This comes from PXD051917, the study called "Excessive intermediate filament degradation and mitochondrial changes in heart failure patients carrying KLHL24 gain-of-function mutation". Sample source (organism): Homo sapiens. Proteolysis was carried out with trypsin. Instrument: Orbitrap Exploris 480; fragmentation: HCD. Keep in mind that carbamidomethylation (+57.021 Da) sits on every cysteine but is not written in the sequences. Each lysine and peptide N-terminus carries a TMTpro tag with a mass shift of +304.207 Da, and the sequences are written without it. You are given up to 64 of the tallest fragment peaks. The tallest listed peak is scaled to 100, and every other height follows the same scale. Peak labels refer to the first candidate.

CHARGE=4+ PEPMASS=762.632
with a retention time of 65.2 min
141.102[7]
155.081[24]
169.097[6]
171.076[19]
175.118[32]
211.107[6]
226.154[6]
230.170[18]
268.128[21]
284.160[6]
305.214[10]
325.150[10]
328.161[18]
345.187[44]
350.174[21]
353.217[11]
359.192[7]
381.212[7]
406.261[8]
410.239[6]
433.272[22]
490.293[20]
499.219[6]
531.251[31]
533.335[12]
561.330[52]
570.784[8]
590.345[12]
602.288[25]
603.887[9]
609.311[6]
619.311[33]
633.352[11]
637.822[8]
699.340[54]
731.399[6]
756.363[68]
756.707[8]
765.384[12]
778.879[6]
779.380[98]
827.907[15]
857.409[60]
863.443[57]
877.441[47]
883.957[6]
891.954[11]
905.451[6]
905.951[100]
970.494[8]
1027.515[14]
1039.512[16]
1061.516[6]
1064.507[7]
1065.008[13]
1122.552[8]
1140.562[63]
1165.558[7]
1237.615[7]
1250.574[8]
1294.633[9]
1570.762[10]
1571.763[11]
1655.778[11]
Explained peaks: 905.951 [b17++] | 779.380 [b14++] | 756.363 [y8+] | 1140.562 [y12+] | 857.409 [y9+] | 699.340 [y7+] | 561.330 [b3+] | 877.441 [b16++] | 345.187 [y3+] | 619.311 [y13++] | 175.118 [y1+] | 531.251 [y5+] | 602.288 [y6+] | 155.081 [int(GP)] | 433.272 [b1+] | 350.174 [y7++] | 268.128 [int(P[Oxidation]GP)] | 490.293 [b2+] | 171.076 [int(P[Oxidation]G)] | 328.161 [y3-NH3+] | 1039.512 [b20++] | 827.907 [b15++] | 1027.515 [y11+] | 533.335 [a3+] | 765.384 [y17-H2O++] | 305.214 [cleaved tag] | 325.150 [int(GPP[Oxidation]G)] | 1294.633 [y14+] | 1122.552 [y12-H2O+] | 570.784 [y12++] | 637.822 [b11++] | 970.494 [y10+] | 381.212 [int(PP[Oxidation]GL)] | 1237.615 [y13+] | 141.102 [int(PA-CO)] | 609.311 [b10++] | 1061.516 [b9+] | 169.097 [int(PA)] | 211.107 [int(PP[Oxidation])] | 284.160 [int(P[Oxidation]GL)] | 731.399 [b5+]
Top hit: QGAP[Oxidation]GASGDRGP[Oxidation]P[Oxidation]GPVGPP[Oxidation]GLTGPAGEP[Oxidation]GR
Assignment confidence: 0.70
Observed mass: 3046.499 Da